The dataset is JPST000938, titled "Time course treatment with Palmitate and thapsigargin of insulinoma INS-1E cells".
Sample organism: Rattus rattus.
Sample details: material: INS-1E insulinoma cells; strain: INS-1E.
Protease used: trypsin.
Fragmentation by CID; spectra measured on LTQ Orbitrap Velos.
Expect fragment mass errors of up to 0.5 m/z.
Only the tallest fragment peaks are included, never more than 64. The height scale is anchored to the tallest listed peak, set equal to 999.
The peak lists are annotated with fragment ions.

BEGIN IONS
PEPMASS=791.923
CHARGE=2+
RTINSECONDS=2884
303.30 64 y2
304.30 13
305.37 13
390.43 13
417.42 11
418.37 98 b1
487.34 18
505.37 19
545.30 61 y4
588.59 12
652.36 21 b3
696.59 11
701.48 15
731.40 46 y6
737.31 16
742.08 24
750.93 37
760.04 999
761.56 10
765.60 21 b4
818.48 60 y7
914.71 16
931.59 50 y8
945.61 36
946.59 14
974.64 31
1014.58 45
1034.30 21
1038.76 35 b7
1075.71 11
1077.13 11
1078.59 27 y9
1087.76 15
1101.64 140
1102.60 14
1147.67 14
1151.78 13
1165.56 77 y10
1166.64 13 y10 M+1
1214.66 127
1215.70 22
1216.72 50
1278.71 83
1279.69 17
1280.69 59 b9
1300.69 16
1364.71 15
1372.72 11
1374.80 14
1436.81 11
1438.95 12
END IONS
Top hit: (+304.21)-LSM(+15.99)LSGELEQR
Confidence: high
Bonds covered: 7 of 10; Protein: Coiled-coil domain containing 92 (Ccdc92, A0ABK0LGU1); Location: 124-134; Stretches of unproven order: G6-E7, L8-E9, Q10-R11